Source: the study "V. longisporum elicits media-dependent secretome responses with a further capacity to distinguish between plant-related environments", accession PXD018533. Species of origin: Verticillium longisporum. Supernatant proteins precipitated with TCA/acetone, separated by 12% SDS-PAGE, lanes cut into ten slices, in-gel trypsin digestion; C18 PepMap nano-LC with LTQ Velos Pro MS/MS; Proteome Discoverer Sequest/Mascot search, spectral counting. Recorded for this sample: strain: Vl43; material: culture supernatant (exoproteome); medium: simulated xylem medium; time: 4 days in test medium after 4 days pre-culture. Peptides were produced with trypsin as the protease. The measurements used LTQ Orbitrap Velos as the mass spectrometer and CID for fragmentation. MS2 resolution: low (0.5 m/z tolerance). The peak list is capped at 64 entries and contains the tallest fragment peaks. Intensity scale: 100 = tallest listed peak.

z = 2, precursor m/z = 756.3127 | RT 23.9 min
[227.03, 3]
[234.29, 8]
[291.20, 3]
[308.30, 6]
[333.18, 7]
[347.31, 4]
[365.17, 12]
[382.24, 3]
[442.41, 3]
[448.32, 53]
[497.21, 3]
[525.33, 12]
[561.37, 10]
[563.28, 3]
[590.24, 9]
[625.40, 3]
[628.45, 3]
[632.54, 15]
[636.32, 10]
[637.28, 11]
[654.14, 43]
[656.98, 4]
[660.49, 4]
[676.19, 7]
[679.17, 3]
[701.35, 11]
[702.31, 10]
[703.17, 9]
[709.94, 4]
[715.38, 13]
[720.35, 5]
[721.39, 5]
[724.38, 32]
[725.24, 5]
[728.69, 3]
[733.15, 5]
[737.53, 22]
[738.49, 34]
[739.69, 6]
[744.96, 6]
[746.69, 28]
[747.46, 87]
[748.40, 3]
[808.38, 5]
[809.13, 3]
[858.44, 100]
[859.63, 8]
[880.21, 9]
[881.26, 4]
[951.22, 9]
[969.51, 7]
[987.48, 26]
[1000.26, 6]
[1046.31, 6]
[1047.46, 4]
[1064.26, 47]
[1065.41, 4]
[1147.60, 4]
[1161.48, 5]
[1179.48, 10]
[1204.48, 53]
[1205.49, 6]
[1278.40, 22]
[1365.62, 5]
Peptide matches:
1. C(+57.02)M(+15.99)GC(+57.02)EPEAIDVSK, probability 0.99
Mods: carbamidomethylation on C1, oxidation on M2 and carbamidomethylation on C4 | Formula: C59H98N16O24S3 | Error: +0.4 ppm | Backbone bonds with an ion: 11 of 12 | Order not fixed by the main ion series: P6-E7
Matched peaks: y2+ +SK at 234.29, y3+ +V at 333.18, y4+ +D at 448.32, y5+ +I at 561.37, y6+ +A at 632.54, y8+ +PE at 858.44, y9+ +E at 987.48, y10+ +C(+57.02) at 1147.60, y11+ +G at 1204.48, y12++ +M(+15.99) at 676.19, b3+ +C(+57.02)M(+15.99)G at 365.17, b4+ +C(+57.02) at 525.33, b5+ +E at 654.14, b7+ +PE at 880.21, b8+ +A at 951.22, b9+ +I at 1064.26, b10+ +D at 1179.48, b11+ +V at 1278.40, b12+ +S at 1365.62, y9-H2O+ at 969.51, b5-H2O+ at 636.32, b6-H2O+ at 733.15, b9-H2O+ at 1046.31, b10-H2O+ at 1161.48, a4+ at 497.21, p-H2O++ at 747.46, y8+ isotope at 859.63, b7+ isotope at 881.26, b9-H2O+ isotope at 1047.46, b9+ isotope at 1065.41, y11+ isotope at 1205.49